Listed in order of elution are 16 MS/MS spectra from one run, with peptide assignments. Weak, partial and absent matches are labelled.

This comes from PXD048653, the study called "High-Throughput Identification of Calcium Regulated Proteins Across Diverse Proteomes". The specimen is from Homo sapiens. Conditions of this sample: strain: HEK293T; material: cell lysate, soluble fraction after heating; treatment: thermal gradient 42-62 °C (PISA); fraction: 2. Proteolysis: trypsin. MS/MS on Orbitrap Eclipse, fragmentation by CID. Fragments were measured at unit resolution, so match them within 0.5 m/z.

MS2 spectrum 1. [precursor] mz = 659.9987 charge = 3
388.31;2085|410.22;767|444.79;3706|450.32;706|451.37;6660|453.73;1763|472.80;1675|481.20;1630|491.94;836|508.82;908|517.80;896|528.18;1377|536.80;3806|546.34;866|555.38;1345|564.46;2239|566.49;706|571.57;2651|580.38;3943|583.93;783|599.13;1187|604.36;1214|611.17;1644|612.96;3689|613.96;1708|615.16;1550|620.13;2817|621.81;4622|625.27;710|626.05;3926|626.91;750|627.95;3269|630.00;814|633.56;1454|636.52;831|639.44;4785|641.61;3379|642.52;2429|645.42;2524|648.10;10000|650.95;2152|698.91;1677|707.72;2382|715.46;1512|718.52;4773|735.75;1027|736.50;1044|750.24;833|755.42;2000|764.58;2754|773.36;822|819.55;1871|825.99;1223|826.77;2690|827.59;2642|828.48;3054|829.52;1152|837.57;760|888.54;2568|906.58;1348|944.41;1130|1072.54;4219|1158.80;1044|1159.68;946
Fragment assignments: y5²⁺ (410.22), y1 (451.37), y6²⁺ (453.73), y7²⁺ (517.80), b6²⁺ (536.80), y2-H2O (546.34), b2 (555.38), y2 (564.46), y8-H2O²⁺ (566.49), b7²⁺ (580.38), b8-H2O²⁺ (612.96), b8²⁺ (621.81), b9-H2O²⁺ (641.61), b3 (715.46), y4 (736.50), b11²⁺ (764.58), y5 (819.55), y6 (906.58), b5 (944.41), b6 (1072.54)
ID: (tmtpro)-SYC(cam)NDQST(-h2o)GDIK(tmtpro)
Probability: 0.75
Also possible: (tmtpro)-SYC(cam)NDQSTGD(-h2o)IK(tmtpro), probability 0.10; other, probability 0.15

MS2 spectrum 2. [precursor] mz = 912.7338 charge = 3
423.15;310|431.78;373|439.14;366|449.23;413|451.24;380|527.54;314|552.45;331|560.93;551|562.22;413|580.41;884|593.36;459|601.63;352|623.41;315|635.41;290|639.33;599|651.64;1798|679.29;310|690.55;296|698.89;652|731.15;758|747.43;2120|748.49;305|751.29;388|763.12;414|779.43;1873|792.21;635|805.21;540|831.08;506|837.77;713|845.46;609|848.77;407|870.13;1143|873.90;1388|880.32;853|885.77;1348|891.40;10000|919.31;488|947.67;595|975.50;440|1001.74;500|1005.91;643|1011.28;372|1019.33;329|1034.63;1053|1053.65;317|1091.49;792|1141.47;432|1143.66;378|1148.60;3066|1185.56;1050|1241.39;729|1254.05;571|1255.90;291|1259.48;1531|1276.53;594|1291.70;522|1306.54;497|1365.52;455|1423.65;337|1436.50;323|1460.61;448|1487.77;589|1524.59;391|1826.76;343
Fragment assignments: y9²⁺ (431.78), y4 (449.23), b3 (635.41), y8 (747.43), y8 isotope (748.49), b22³⁺ (873.90), y11 (1034.63), y12 (1091.49), y13 (1148.60), b7 (1185.56), y14-NH3 (1259.48), y14 (1276.53), y15 (1423.65), b9 (1460.61)
ID: (tmtpro)-MQAQM(diox)QMQM(ox)QGGDGDGGALGHHV
Probability: 0.55
Also possible: (tmtpro)-MQAQMQM(diox)QM(ox)QGGDGDGGALGHHV, probability 0.20; other, probability 0.25

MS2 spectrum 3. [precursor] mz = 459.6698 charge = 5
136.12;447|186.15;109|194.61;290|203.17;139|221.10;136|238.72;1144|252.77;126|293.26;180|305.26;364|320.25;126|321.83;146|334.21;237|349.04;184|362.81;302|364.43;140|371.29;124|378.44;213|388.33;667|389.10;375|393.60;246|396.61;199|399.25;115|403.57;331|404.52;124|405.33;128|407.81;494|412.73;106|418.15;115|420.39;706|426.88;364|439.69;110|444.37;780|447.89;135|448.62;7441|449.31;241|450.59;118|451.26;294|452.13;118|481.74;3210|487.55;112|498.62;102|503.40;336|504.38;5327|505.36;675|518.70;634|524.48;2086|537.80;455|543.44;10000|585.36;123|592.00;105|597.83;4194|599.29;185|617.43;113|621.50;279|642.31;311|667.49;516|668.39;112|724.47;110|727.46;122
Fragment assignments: Y immonium (136.12), b3²⁺ (334.21), b4²⁺ (362.81), y7²⁺ (378.44), b5²⁺ (426.88), y11³⁺ (481.74), b2 (504.38), b2 isotope (505.36), y12³⁺ (524.48), y13³⁺ (543.44), y14³⁺ (597.83), y6 (642.31), b3 (667.49), b3 isotope (668.39)
ID: K(tmtpro)AYGQALAK(tmtpro)LGHASDR
Probability: 0.90

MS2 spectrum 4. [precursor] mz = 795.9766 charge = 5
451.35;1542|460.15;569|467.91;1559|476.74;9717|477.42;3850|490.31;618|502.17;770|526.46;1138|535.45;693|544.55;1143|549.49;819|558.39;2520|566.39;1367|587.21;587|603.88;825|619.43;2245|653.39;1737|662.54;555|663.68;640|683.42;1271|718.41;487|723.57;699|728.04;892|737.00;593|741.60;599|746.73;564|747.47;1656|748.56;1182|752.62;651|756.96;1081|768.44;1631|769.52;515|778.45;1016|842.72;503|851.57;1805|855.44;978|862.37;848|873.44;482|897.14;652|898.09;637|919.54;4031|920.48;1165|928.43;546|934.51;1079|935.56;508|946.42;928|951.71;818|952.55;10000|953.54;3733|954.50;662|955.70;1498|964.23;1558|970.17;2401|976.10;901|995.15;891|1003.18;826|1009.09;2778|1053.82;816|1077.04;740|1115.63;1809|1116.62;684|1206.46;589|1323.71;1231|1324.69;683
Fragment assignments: y1 (451.35), y6²⁺ (476.74), b2 (490.31), y7²⁺ (526.46), y2 (566.39), b3 (619.43), y3 (653.39), b4 (747.47), y4 (768.44), y4 isotope (769.52), b14²⁺ (851.57), y5 (855.44), b5 (862.37), b6 (919.54), b6 isotope (920.48), y6-H2O (934.51), y6 (952.55), y6 isotope (953.54), b8 (1115.63), b8 isotope (1116.62)
ID: (tmtpro)-NAEQN(deam)GPVDGQGDNPGPQAAEQGTDTAVPSDSDK(tmtpro)
Probability: 0.85
Also possible: other, probability 0.15

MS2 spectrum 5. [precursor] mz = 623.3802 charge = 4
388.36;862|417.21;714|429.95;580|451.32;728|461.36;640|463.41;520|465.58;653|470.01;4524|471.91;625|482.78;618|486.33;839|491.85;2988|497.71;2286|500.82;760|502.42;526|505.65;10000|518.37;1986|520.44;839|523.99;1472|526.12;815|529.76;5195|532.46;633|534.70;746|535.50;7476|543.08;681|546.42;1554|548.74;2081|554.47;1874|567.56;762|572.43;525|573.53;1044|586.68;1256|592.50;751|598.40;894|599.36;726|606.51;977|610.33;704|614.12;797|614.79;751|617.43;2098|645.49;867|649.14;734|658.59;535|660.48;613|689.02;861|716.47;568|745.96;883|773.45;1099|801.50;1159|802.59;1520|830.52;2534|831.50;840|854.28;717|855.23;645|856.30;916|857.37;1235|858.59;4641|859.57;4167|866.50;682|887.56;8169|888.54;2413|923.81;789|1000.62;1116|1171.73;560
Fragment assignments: y3 (417.21), y10-H2O²⁺ or b9-H2O³⁺ (491.85), b9³⁺ (497.71), y10²⁺ (500.82), y4 (518.37), b10³⁺ (535.50), b2 (546.42), b11³⁺ (554.47), b12³⁺ (573.53), y12²⁺ or b13-H2O³⁺ (586.68), y5 (617.43), b3 (645.49), b7²⁺ (660.48), b8²⁺ (689.02), y6 (716.47), b9²⁺ (745.96), y7 (773.45), b10²⁺ (802.59), y8 (830.52), y8 isotope (831.50), y15²⁺ (866.50), y9 (887.56), y9 isotope (888.54), y16²⁺ (923.81), y10 (1000.62), y12 (1171.73)
ID: IK(tmtpro)VNGK(tmtpro)AGNLGGGVVTIER
Probability: 0.99

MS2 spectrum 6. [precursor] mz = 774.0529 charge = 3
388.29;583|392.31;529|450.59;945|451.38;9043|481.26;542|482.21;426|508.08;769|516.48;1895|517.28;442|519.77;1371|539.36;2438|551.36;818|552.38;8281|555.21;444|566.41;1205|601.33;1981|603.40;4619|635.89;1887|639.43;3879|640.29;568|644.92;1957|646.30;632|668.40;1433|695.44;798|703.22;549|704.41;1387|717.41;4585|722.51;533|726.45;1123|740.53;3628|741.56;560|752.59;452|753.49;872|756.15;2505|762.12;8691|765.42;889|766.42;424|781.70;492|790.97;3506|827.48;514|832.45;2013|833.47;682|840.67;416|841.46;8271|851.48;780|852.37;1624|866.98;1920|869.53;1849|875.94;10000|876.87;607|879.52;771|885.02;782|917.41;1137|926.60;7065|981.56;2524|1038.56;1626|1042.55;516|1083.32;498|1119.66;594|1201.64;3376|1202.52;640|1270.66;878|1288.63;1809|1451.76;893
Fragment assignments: b1 (392.31), y1 (451.38), b7²⁺ (519.77), b2 (539.36), y7-H2O²⁺ (551.36), y2 (552.38), b8²⁺ (601.33), b9-H2O²⁺ (635.89), y3 (639.43), y3 isotope (640.29), b9²⁺ (644.92), b10-H2O²⁺ (717.41), y4-H2O (722.51), y4 (740.53), y4 isotope (741.56), b4 (765.42), b4 isotope (766.42), b11²⁺ (790.97), b12-H2O²⁺ (832.45), b12²⁺ (841.46), y5-H2O (851.48), y5 (869.53), b13-H2O²⁺ (875.94), b13²⁺ (885.02), b14-H2O²⁺ (926.60), b6 (981.56), b7 (1038.56), y7 (1119.66), b8 (1201.64), b8 isotope (1202.52), b9-H2O (1270.66), b9 (1288.63), b10 or y10-NH3 (1451.76)
ID: (tmtpro)-SFPESEGYSYETSTK(tmtpro)
Probability: 0.99

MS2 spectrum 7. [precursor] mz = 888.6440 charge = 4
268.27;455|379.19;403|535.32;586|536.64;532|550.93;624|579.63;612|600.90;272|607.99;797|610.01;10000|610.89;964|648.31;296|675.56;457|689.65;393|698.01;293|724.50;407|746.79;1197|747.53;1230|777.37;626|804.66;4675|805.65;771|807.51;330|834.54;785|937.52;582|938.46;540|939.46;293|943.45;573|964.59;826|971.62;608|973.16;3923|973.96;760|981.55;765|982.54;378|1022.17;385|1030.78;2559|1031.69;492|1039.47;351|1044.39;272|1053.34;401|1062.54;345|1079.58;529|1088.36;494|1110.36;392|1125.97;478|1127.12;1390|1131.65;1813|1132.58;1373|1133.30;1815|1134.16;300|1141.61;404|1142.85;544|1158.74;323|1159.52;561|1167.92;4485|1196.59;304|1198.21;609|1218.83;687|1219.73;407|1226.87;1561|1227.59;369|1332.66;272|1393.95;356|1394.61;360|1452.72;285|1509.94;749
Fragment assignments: y4²⁺ (268.27), y3 (379.19), y4 (535.32), b10²⁺ (607.99), y11²⁺ (610.01), y13²⁺ (724.50), b12²⁺ (746.79), y7-NH3 (777.37), b13²⁺ (804.66), y15²⁺ (834.54), b7 (937.52), b16²⁺ (971.62), y17²⁺ (973.16), y9-NH3 (981.55), y9-NH3 isotope (982.54), y18²⁺ (1030.78), b19²⁺ (1167.92), y21²⁺ (1198.21), y22²⁺ (1226.87)
ID: (tmtpro)-R(me)GAYGGGYGGYDDYNGYNDGYGFGSDRFGR
Probability: 0.80
Also possible: other, probability 0.20

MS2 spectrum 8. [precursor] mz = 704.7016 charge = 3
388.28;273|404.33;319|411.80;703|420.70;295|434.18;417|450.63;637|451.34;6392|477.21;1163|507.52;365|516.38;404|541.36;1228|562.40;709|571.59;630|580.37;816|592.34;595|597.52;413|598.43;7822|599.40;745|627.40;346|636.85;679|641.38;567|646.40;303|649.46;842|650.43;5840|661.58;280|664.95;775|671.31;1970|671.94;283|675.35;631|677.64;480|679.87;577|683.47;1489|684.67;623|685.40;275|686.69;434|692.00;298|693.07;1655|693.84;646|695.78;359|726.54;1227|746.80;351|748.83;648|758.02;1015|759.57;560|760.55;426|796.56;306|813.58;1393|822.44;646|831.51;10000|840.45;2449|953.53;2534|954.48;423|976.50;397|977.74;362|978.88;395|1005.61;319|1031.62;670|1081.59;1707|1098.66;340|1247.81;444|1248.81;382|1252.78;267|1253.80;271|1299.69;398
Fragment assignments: y1 (451.34), b6²⁺ (477.21), b7²⁺ (541.36), y6²⁺ or y2-H2O (580.37), b3 (592.34), y2 (598.43), y2 isotope (599.40), y7²⁺ (636.85), b8²⁺ (650.43), b4-H2O (675.35), y3 (726.54), b10²⁺ (758.02), y4 (813.58), b11²⁺ (831.51), b5 (840.45), b6 (953.53), b6 isotope (954.48), y5 (1031.62), b7 (1081.59), b8 (1299.69)
ID: (tmtpro)-TGETM(ox)IQW(diox)SQFK(tmtpro)
Probability: 0.90

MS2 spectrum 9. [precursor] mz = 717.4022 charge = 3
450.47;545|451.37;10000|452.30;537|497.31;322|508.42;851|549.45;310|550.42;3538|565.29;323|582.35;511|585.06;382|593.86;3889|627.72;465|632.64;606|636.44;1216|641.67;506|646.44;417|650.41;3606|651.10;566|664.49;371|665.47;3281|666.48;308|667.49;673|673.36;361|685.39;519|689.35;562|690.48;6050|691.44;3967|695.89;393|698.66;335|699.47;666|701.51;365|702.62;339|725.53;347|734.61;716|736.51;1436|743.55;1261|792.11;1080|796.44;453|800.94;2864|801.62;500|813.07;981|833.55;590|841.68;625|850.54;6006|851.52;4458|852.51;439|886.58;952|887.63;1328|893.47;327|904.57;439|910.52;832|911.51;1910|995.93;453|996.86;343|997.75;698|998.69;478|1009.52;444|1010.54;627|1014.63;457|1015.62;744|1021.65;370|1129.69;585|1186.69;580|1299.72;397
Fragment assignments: y1 (451.37), y1 isotope (452.30), b7²⁺ (508.42), y2 (550.42), b9²⁺ (593.86), y9²⁺ (632.64), b10²⁺ (650.41), y3 (665.47), y3 isotope (666.48), y4 (736.51), b12²⁺ (743.55), b13-H2O²⁺ (792.11), b13²⁺ (800.94), y5-H2O (833.55), b14²⁺ (850.54), y5 (851.52), y5 isotope (852.51), b6 (887.63), b7 (1015.62), y7 (1021.65), b8 (1129.69), b9 (1186.69), b10 (1299.72)
ID: (tmtpro)-TN(deam)GLPVQNGIDADVK(tmtpro)
Probability: 0.85
Also possible: (tmtpro)-TNGLPVQN(deam)GIDADVK(tmtpro), probability 0.10

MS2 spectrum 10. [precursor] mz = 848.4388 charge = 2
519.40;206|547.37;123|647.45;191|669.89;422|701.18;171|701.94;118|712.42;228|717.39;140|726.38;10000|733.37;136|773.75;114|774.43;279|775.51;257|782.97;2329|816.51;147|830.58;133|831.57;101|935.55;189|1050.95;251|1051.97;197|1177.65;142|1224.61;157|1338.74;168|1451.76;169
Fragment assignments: b2 (519.40), b3 (647.45), b4 (775.51), b10²⁺ (782.97), b5 (935.55), b7 (1224.61), b9 (1451.76)
ID: (tmtpro)-TIQQC(cam)C(cam)ENILL
Probability: 0.90

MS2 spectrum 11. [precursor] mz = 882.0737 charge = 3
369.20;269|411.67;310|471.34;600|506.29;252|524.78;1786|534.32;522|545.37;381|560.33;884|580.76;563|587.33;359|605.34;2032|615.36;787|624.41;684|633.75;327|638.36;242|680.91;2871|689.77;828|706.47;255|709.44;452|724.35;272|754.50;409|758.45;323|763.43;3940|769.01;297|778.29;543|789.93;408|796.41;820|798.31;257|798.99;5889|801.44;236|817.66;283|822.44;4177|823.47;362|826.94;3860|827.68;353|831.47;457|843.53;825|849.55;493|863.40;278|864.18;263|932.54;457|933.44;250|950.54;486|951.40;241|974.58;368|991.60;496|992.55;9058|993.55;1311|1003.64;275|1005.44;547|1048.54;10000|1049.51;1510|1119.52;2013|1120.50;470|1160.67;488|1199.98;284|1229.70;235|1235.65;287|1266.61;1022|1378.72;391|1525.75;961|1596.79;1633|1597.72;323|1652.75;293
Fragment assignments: y5 (471.34), y10²⁺ (524.78), y11²⁺ (560.33), y12²⁺ (633.75), y6 (638.36), b11-H2O²⁺ (680.91), b11²⁺ (689.77), b4 (709.44), y8-H3PO4 (724.35), b12-H2O²⁺ (754.50), b12²⁺ (763.43), b13-H2O²⁺ (789.93), b5 (796.41), b13²⁺ (798.99), y8 (822.44), y8 isotope (823.47), y16²⁺ (826.94), y17-H3PO4²⁺ (827.68), y10-H3PO4 (950.54), b7-H2O (974.58), b7 (992.55), b7 isotope (993.55), y10 (1048.54), y10 isotope (1049.51), y11 (1119.52), y11 isotope (1120.50), b9 (1160.67), b21²⁺ (1199.98), b10-H2O (1229.70), b22²⁺ (1235.65), y12 (1266.61), b11 (1378.72), b12 (1525.75), b13 (1596.79), b13 isotope (1597.72), y16 (1652.75)
ID: (tmtpro)-SAMDSPVPASMFAPEPSS(ph)PGAAR
Probability: 0.95

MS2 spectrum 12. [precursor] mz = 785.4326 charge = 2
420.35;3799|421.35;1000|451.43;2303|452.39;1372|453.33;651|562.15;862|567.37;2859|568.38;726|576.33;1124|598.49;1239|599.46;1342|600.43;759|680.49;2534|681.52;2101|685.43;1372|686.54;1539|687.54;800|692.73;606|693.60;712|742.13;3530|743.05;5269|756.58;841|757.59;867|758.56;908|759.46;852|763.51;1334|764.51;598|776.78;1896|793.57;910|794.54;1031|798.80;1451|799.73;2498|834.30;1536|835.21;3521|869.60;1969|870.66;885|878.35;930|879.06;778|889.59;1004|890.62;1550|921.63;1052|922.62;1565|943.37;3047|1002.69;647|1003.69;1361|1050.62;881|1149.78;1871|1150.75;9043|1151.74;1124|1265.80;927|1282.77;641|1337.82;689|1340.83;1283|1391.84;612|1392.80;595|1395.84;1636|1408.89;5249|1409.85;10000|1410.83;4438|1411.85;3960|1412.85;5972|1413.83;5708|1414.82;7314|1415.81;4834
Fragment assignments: b1 (420.35), b1 isotope (421.35), b2 (567.37), b2 isotope (568.38), b3 (680.49), precursor-H2O²⁺ (776.78), b4 (793.57), y7 (890.62), b5 (922.62), y8 (1003.69), b6 (1050.62), y9 (1150.75), b7 (1151.74), b8-NH3 (1265.80), b8 (1282.77), b9 (1395.84)
ID: (tmtpro)-DFLLQ(deam)QTMLR
Probability: 0.40
Also possible: (tmtpro)-DFLLQQ(deam)TMLR, probability 0.20; other, probability 0.40

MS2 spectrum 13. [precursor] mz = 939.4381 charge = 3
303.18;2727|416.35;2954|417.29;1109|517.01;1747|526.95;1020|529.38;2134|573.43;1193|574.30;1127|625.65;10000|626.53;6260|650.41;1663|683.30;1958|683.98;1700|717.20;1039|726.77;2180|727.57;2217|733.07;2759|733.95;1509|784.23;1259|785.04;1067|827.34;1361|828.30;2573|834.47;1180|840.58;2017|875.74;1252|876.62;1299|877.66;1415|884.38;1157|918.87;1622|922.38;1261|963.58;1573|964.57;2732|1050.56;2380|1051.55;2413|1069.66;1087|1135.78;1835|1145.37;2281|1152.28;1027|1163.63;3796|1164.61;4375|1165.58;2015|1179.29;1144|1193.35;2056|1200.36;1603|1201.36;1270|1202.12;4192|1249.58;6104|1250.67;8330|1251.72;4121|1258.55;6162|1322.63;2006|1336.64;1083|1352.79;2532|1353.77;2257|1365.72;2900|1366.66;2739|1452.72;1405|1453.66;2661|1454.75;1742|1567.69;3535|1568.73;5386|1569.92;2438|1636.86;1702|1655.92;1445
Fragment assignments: y2 (303.18), y3 (416.35), y3 isotope (417.29), y4 (529.38), y9²⁺ or b9²⁺ (625.65), b10²⁺ or y10²⁺ (683.30), b11²⁺ or y11²⁺ (726.77), y12²⁺ or b12²⁺ (784.23), y13²⁺ (827.34), b5 (834.47), y6 (876.62), y14²⁺ (884.38), b6 (963.58), b7 (1050.56), b8 (1163.63), y9 (1249.58), b9 (1250.67), b9 isotope (1251.72), b10 (1365.72), b10 isotope (1366.66), b11 (1452.72), b12 (1567.69)
ID: (tmtpro)-GWTGQESLSDSDPEM(ox)W(diox)ELLQR
Probability: 0.85
Also possible: other, probability 0.15

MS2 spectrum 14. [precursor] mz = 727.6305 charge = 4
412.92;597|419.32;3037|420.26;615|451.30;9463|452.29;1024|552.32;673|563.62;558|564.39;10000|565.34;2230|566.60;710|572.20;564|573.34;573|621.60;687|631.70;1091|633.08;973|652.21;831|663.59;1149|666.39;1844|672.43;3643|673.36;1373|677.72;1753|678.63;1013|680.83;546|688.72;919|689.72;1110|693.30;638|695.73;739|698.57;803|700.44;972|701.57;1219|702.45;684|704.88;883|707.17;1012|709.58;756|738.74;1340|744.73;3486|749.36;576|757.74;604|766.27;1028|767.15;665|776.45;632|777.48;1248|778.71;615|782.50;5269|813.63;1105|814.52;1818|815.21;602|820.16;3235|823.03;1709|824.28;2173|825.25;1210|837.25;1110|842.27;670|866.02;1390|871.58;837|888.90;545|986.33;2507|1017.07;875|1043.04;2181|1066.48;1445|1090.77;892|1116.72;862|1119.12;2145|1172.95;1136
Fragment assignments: b1 (419.32), b1 isotope (420.26), y1 (451.30), y1 isotope (452.29), y2 (564.39), y2 isotope (565.34), b3 (573.34), y3 (663.59), b11²⁺ (666.39), b4 (672.43), b4 isotope (673.36), b13²⁺ (766.27), y4 (777.48), b14²⁺ (823.03), b18²⁺ (1066.48)
ID: (tmtpro)-NPGVGN(deam)GDDEAAELMQQVNVLK(tmtpro)
Probability: 0.80
Also possible: (tmtpro)-N(deam)PGVGNGDDEAAELMQQVNVLK(tmtpro), probability 0.10

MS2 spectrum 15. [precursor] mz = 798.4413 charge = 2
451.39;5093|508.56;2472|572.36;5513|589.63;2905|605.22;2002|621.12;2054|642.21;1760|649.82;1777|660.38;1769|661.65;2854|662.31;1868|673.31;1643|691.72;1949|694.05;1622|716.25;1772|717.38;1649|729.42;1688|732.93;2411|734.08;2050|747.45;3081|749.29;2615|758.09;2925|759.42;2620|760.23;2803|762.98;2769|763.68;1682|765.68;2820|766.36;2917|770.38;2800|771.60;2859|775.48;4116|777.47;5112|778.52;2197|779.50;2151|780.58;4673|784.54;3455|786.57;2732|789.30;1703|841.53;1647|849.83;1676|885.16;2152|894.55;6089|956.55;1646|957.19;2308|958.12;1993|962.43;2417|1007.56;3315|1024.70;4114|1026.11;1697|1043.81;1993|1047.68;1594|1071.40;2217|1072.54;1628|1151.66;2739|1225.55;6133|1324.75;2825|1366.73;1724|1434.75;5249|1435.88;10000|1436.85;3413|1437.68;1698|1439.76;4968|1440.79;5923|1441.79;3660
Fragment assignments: y4-NH3 (572.36), b4-H2O (729.42), b4 (747.45), b5 (894.55), y7 (962.43), b6 (1007.56), b7 (1225.55), b8 (1324.75)
ID: (tmtpro)-AEELFLW(diox)VPR
Probability: 0.90

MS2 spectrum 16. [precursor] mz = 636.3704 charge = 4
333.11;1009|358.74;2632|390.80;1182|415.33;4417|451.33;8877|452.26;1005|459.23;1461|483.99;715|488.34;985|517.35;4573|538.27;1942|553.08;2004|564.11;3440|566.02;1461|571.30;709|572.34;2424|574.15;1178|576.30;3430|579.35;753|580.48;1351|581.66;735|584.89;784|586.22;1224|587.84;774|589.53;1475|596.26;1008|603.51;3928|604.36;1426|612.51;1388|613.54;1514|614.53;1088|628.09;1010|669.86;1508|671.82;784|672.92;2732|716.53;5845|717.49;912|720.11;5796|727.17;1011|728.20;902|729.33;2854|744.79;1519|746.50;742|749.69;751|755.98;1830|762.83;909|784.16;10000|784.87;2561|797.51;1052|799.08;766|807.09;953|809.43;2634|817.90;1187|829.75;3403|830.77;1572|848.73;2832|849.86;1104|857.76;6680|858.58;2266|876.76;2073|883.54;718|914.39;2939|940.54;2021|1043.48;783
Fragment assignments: y1 (451.33), y1 isotope (452.26), b8²⁺ (553.08), y12³⁺ (572.34), y2-H2O (589.53), b3 or b9²⁺ (603.51), y7²⁺ (612.51), y8²⁺ (669.86), b4 (716.53), b4 isotope (717.49), y9²⁺ (720.11), y10-H2O²⁺ (746.50), y11²⁺ (784.16), b5 (829.75), b5 isotope (830.77), y12²⁺ (857.76), b13²⁺ (883.54), y13²⁺ (914.39)
ID: (tmtpro)-GQLLIFGATNW(diox)DLIGRK(tmtpro)
Probability: 0.80
Also possible: other, probability 0.20